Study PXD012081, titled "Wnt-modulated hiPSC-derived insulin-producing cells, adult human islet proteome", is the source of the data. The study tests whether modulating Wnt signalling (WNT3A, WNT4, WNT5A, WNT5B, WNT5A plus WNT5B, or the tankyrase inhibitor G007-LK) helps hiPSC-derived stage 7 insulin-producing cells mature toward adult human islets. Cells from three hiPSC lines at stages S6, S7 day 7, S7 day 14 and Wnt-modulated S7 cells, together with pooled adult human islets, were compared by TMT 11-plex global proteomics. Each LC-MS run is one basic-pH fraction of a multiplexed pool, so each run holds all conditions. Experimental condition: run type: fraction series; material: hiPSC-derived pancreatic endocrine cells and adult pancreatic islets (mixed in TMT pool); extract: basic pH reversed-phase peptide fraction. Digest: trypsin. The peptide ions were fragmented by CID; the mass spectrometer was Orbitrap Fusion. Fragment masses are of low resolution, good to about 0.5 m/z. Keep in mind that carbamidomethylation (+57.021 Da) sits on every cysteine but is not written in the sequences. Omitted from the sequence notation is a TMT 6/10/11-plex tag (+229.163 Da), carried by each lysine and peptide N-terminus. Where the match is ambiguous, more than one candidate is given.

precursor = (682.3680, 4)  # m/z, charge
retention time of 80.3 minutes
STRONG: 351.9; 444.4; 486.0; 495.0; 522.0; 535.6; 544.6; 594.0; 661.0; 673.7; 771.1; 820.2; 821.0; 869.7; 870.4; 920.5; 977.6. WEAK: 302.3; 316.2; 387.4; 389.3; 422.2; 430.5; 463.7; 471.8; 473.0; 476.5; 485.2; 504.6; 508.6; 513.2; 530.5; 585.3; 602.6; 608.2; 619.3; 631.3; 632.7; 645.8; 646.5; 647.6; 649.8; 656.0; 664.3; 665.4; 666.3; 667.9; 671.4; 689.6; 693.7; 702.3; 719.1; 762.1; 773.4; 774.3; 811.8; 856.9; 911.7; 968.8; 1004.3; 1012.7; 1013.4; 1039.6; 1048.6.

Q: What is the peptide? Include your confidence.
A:
* YTHAANTVVYSSNKIDDTIR	0.99

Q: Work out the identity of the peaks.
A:
* 389.3 = y3 +TIR
* 619.3 = y5 +DD
* 602.6 = y8^2+ +NKI
* 689.6 = y10^2+ +SS
* 771.1 = y11^2+ +Y
* 820.2 = y12^2+ +V
* 920.5 = y14^2+ +TV
* 977.6 = y15^2+ +N
* 1013.4 = y16^2+ +A
* 1048.6 = y17^2+ +A
* 631.3 = b3 +YTH
* 316.2 = b3^2+
* 702.3 = b4 +A
* 351.9 = b4^2+
* 773.4 = b5 +A
* 387.4 = b5^2+
* 444.4 = b6^2+ +N
* 495.0 = b7^2+ +T
* 544.6 = b8^2+ +V
* 594.0 = b9^2+ +V
* 719.1 = b11^2+ +YS
* 870.4 = y13^2+ or b6-NH3
* 774.3 = b5 iso1

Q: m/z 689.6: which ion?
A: The annotation at m/z 689.6 is y10^2+, which stands for the last 10 residues (SSNKIDDTIR), charge 2+.